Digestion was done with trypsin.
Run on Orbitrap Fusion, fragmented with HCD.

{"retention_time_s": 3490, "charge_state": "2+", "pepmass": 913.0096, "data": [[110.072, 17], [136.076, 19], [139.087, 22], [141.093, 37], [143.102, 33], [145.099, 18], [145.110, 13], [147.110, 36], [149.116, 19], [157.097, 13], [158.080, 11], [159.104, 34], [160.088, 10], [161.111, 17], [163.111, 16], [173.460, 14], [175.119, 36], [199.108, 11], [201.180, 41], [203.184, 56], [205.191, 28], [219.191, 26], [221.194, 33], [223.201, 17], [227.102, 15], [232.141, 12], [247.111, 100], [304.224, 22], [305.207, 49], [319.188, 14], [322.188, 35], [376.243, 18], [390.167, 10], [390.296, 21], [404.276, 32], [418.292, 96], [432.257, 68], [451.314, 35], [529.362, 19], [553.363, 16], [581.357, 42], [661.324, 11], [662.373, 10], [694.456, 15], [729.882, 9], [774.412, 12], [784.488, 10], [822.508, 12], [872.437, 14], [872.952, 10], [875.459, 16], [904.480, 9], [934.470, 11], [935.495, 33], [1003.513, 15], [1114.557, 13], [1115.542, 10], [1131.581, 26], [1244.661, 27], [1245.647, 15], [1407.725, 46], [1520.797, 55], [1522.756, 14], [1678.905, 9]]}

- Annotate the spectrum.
  175.119: y_1, 232.141: y_2, 432.257: y_4, 661.324: y_6, 774.412: y_7, 875.459: y_8, 1003.513: y_9, 1131.581: y_10, 1244.661: y_11, 1407.725: y_12, 418.292: b_1, 581.357: b_2, 694.456: b_3, 822.508: b_4, 1114.557: y_10-NH3, 390.296: a_1, 553.363: a_2, 136.076: imm(Y)

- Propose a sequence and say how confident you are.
  [+304.2054]-LYLQQTLNDTVGR
Probability correct: 0.99

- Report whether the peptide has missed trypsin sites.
  None present.

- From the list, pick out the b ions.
  b1, b2, b3 and b4.

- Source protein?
  Hypoxia-inducible factor 1-alpha inhibitor (HIF1AN, A0A8D0ZP85), residues 144 to 156; number of other genes with the same peptide: 9.

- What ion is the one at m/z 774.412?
  Identity of m/z 774.412: y_7 - the last 7 residues (LNDTVGR), charge 1+.